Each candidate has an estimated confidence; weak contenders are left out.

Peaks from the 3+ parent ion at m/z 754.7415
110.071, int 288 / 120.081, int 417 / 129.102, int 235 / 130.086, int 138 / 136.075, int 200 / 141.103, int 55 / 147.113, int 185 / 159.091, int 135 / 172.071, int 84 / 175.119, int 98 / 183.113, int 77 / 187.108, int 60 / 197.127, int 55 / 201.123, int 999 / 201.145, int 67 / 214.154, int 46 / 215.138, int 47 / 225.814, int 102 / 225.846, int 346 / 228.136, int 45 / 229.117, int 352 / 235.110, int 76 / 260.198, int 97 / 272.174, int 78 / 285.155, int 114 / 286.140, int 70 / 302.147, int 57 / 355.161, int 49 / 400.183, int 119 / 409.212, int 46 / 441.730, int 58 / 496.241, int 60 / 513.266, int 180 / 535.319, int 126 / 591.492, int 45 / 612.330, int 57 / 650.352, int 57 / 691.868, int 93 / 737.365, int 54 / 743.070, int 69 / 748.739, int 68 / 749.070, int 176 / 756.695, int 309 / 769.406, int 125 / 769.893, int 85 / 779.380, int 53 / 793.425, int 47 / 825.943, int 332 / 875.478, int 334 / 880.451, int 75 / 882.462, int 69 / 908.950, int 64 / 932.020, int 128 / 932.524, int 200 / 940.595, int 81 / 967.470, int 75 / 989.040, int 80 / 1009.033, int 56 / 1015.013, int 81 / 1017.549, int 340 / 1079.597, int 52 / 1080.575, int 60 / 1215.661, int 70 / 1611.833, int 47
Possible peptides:
1. DLGNLVLRPFGLSTEN[Deamidated]FQIK (near certain, 98%)
Modified residues: deamidation on N16
Formula: C103H164N26O31
Mass error: -1.3 ppm
Intensity explained: 64%
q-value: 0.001
From protein: Tetratricopeptide repeat protein 1 (TTC1, Q99614)
Residues: 253-272
Protein's organism: Homo sapiens
Observed mass: 2261.203 Da
Order taken from the database: D1-L2, R8-G11, F17-Q18
Identified fragments: 120.081 is F immonium, 129.102 is y1-H2O, 130.086 is y1-NH3, 147.113 is y1, 172.071 is internal GN, 201.123 is a2, 228.136 is internal NL, 229.117 is b2, 260.198 is y2, 285.155 is internal LGN, 286.140 is b3, 302.147 is internal PFG, 400.183 is b4, 496.241 is b5-NH3, 513.266 is b5, 535.319 is y4, 612.330 is b6, 650.352 is y5, 748.739 is p-H2O+++, 749.070 is p-NH3+++, 769.406 is y13++, 779.380 is y6, 825.943 is y14++, 875.478 is y15++, 880.451 is y7, 932.020 is y16++, 932.524 is y16++ iso1, 967.470 is y8, 989.040 is y17++, 1009.033 is y18-NH3++, 1017.549 is y18++, 1080.575 is y9

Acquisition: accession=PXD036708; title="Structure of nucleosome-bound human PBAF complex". Origin (species): Homo sapiens. Conditions of this sample: strain: Expi293F; material: purified recombinant PBAF complex bound to acetylated nucleosome; treatment: DSS cross-linking with ADP-BeF3. Protein cleavage by trypsin. Measured on Q Exactive (HCD).